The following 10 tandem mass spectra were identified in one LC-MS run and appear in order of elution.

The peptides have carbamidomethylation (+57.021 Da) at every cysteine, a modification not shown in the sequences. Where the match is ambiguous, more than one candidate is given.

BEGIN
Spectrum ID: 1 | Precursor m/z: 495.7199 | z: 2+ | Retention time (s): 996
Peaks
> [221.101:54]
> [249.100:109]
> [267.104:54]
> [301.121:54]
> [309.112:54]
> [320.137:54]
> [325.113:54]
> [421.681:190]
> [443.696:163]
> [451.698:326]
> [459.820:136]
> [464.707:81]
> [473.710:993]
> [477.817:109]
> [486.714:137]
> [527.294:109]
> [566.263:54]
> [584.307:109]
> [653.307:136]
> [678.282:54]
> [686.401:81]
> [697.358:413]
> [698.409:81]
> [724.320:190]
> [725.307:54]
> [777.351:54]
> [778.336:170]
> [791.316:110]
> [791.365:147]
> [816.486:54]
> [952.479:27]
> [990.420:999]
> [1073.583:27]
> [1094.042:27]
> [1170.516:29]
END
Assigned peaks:
ion	m/z
y6	724.320
parent-H2O²⁺	486.714
b2-H2O	249.100
b2	267.104
b3-H2O	320.137
y4	566.263
First choice: EHASFEDR
Estimated confidence: very likely, 90%
Mods: none | Intensity explained: 11%

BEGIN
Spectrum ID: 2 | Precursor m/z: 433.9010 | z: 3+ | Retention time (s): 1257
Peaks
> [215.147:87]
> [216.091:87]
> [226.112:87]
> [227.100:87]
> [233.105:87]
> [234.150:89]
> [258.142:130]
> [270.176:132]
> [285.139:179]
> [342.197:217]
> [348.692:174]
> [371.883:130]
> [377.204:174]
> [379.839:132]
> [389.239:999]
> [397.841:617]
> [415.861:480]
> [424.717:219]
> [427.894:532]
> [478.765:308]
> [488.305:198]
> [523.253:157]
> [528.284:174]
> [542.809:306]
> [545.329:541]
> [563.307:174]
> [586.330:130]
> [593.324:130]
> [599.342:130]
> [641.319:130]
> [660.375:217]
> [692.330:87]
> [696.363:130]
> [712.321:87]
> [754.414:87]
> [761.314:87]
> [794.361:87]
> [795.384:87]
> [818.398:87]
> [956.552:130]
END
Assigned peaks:
ion	m/z
y3	389.239
y5	545.329
parent-H2O³⁺	427.894
y9²⁺	478.765
y10²⁺	542.809
y4	488.305
y2-H2O	258.142
y11²⁺	593.324
b6	641.319
First choice: NTKPEANGVLEK
Estimated confidence: near certain, 99%
Mods: none | Intensity explained: 40% | Species: Oncorhynchus mykiss

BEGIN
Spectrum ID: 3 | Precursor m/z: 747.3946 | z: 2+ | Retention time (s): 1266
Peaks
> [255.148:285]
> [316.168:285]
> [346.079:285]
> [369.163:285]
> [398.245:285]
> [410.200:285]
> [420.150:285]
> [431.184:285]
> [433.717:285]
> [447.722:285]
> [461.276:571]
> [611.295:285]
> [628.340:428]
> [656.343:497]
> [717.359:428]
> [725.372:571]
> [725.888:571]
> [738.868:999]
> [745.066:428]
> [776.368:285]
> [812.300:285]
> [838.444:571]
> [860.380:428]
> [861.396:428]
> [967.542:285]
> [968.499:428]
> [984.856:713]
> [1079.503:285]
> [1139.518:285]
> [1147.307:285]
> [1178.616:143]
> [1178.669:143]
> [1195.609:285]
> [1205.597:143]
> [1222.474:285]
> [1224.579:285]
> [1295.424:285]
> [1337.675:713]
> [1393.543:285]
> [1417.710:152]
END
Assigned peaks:
ion	m/z
parent-NH3²⁺	738.868
y11	1337.675
y7	838.444
b5	656.343
a5	628.340
y2-NH3	255.148
b3	398.245
b7²⁺	447.722
b6-NH3	776.368
y9-NH3	1079.503
y10	1224.579
b10-NH3	1205.597
First choice: RLQEEHTNITPR
Estimated confidence: very likely, 90%
Mods: none | Intensity explained: 35%

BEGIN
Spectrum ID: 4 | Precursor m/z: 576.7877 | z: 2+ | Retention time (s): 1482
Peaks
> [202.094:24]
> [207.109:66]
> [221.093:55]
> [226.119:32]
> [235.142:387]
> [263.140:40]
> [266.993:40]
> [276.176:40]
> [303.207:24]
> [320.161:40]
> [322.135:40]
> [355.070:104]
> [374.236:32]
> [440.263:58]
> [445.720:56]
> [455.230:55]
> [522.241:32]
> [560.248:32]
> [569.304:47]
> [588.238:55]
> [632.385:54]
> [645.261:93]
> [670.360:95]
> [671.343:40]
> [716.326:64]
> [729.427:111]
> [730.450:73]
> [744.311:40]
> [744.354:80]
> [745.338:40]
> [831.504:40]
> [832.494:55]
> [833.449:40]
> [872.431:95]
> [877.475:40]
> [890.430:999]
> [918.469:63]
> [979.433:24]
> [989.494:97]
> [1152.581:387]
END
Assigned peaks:
ion	m/z
y8	890.430
a2	235.142
y9	989.494
y6	670.360
y8-H2O	872.431
y4	440.263
y8²⁺	445.720
int(GY)	221.093
y5	569.304
b2	263.140
b3	320.161
y3	303.207
First choice: YVGYTEHGVK
Estimated confidence: near certain, 99%
Mods: none | Intensity explained: 53%

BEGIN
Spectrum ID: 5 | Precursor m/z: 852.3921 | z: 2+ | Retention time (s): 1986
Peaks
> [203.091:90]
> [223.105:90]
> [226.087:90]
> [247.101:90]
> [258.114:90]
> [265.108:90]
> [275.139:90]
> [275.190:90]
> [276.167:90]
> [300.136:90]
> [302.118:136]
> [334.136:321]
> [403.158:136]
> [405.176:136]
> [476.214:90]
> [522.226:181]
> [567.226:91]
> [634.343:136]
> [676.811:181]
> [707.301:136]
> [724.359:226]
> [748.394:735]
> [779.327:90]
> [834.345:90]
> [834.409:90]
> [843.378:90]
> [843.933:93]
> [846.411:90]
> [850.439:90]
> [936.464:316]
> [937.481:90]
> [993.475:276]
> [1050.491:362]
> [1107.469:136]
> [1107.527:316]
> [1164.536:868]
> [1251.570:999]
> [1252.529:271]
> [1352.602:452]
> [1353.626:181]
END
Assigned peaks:
ion	m/z
y15	1251.570
y14	1164.536
y8	748.394
y16	1352.602
y12	1050.491
b3-H2O	334.136
y10	936.464
y13	1107.527
y11	993.475
b5-H2O	522.226
y16²⁺	676.811
y6	634.343
parent-H2O²⁺	843.378
First choice: TSYTSGGGGGMGGGTTSIR
Estimated confidence: near certain, 99%
Mods: none | Intensity explained: 63% | Species: Oncorhynchus mykiss

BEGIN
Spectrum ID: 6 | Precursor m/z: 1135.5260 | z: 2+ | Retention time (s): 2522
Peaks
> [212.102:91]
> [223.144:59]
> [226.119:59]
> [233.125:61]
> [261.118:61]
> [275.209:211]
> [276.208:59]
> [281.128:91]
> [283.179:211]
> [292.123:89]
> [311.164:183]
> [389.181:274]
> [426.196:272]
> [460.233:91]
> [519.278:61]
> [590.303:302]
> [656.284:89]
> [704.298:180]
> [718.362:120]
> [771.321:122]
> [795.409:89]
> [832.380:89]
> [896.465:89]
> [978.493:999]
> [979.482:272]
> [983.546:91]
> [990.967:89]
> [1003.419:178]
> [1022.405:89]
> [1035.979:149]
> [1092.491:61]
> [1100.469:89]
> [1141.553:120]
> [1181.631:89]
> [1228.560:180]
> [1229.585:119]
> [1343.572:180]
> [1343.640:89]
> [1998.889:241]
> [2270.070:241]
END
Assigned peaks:
ion	m/z
y8	978.493
y5	590.303
int(PYQ)	389.181
int(PGGVD)	426.196
y18	1998.889
y2	275.209
y10	1228.560
y6	718.362
y9	1141.553
int(PGG)	212.102
y4	519.278
int(APG)	226.119
First choice: SLAPGGVDTEDSYPYQAEDKK
Estimated confidence: very likely, 90%
Mods: none | Intensity explained: 47%

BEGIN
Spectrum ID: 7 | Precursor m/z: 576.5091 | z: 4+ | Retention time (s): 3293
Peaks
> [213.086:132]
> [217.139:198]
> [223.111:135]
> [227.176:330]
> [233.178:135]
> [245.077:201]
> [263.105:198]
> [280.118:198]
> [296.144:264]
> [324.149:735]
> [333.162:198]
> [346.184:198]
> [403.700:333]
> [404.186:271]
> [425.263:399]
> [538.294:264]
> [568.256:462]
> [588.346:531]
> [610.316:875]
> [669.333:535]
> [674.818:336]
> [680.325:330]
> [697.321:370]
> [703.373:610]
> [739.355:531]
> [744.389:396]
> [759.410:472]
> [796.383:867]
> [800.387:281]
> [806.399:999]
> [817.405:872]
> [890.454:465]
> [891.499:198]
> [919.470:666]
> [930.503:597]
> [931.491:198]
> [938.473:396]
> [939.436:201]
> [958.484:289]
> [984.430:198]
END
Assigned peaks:
ion	m/z
y6	806.399
y11²⁺	610.316
y7	919.470
y5	669.333
y13²⁺	739.355
y3	425.263
y6²⁺	403.700
b4	404.186
y9²⁺	538.294
b3	333.162
First choice: NAFACFDEEGSGVIHEDHLR
Estimated confidence: very likely, 90%
Mods: only the fixed ones | Intensity explained: 32%

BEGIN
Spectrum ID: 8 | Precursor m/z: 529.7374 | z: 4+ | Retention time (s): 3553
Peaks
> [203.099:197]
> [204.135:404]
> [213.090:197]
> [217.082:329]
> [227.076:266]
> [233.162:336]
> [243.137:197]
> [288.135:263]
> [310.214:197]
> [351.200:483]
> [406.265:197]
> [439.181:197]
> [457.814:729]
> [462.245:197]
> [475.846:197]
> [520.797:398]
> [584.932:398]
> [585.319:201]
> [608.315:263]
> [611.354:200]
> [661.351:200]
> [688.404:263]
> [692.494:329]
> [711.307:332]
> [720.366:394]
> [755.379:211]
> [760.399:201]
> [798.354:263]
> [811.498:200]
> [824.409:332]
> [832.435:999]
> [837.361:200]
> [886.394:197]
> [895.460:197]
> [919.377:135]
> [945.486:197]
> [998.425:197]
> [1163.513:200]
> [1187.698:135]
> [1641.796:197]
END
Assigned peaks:
ion	m/z
y3	351.200
y2	204.135
y11²⁺	720.366
a2	217.082
y5	608.315
y6	755.379
y4-NH3	462.245
y13	1641.796
First choice: EDTEDSHLRDYFEQFGK
Estimated confidence: very likely, 90%
Mods: none | Intensity explained: 22%

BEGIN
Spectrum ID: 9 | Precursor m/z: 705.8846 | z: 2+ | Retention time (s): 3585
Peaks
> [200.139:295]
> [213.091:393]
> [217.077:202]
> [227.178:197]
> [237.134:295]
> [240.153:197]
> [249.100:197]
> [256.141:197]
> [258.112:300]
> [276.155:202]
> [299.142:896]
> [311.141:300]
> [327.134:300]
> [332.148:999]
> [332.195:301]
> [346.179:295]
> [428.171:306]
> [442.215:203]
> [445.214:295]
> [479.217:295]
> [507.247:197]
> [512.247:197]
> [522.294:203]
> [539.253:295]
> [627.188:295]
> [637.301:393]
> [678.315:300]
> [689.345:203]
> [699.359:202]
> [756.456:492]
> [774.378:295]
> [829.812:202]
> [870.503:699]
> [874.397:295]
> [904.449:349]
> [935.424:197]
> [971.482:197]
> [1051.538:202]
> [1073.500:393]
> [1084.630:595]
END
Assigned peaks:
ion	m/z
a2	299.142
y8	870.503
y10	1084.630
y7	756.456
b5-H2O	637.301
y3	332.195
b2	327.134
First choice: YYTLNPLTIQGK
Estimated confidence: very likely, 90%
Mods: none | Intensity explained: 29%

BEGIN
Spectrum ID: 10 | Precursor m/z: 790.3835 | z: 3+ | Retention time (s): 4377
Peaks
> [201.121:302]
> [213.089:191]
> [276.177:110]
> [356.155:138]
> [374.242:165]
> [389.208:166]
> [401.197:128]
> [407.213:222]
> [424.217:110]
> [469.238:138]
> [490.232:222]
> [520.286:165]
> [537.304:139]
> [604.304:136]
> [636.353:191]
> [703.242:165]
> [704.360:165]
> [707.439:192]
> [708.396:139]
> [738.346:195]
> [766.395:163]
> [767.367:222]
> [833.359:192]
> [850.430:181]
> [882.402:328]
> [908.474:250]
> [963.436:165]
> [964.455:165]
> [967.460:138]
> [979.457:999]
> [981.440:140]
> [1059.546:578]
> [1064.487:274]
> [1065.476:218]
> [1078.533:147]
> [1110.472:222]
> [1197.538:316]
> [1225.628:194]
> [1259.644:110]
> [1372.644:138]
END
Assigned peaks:
ion	m/z
y8	979.457
b10	1059.546
y7	882.402
y10	1197.538
y6	767.367
b3	407.213
y8²⁺	490.232
b3-H2O	389.208
y3	374.242
int(SGPN)	356.155
b12	1259.644
First choice: FKMPSISGPNISMPDMDFNLK
Estimated confidence: very likely, 90%
Mods: none | Intensity explained: 41%

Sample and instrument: Sample organism: Oncorhynchus mykiss. Digest: trypsin. These spectra were measured on TripleTOF 5600.